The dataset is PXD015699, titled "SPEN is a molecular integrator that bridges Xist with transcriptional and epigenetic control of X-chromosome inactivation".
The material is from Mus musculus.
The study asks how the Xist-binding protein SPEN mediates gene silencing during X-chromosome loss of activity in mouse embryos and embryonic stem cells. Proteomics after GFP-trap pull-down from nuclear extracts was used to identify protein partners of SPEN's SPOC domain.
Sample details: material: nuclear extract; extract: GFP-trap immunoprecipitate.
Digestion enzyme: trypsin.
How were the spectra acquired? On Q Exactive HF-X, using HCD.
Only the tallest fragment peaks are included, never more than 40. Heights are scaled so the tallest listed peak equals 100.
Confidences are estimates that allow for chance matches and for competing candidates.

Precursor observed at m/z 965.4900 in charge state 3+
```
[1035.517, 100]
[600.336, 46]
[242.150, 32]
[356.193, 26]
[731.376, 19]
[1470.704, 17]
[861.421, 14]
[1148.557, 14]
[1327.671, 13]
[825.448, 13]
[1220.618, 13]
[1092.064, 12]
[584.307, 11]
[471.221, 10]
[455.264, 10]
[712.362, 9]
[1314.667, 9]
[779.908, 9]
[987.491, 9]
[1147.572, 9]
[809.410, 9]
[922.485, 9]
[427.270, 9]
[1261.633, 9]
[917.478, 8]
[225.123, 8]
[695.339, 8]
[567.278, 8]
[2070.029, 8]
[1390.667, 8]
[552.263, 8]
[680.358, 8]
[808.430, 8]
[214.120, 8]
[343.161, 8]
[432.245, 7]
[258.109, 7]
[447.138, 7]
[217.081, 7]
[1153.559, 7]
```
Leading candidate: LQNVEQLPPDEIKELCQSVMPAGIDK - 0.99
Mods: none | Theoretical neutral mass: 2893.4565 Da | Share of listed intensity explained: 79% | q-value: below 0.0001 | Precursor neutral mass: 2893.448 Da | Residues the ladder does not order: L1-Q2, P8-K13, C16-Q17, S18-V19, P21-A22, G23-K26
Labelled peaks:
```
[1035.517, 100] (y(19)++)
[600.336, 46] (y(6))
[242.150, 32] (b(2))
[356.193, 26] (b(3))
[731.376, 19] (y(7))
[1470.704, 17] (?)
[861.421, 14] (?)
[1148.557, 14] (y(11))
[1327.671, 13] (?)
[825.448, 13] (b(7))
[1220.618, 13] (y(22)++)
[1092.064, 12] (y(20)++)
[584.307, 11] (b(5))
[471.221, 10] (int. QNVE)
[455.264, 10] (b(4))
[712.362, 9] (b(6))
[1314.667, 9] (?)
[779.908, 9] (?)
[987.491, 9] (?)
[1147.572, 9] (y(21)-NH3++)
[809.410, 9] (?)
[922.485, 9] (?)
[427.270, 9] (a(4))
[1261.633, 9] (y(12))
[917.478, 8] (y(9))
[225.123, 8] (b(2)-NH3)
[695.339, 8] (b(6)-NH3)
[567.278, 8] (b(5)-NH3)
[2070.029, 8] (y(19))
[1390.667, 8] (y(13))
[552.263, 8] (?)
[680.358, 8] (int. PPDEIK)
[808.430, 8] (b(7)-NH3)
[214.120, 8] (int. NV)
[343.161, 8] (int. NVE)
[432.245, 7] (y(4))
[258.109, 7] (int. EQ)
[447.138, 7] (?)
[217.081, 7] (?)
[1153.559, 7] (?)
```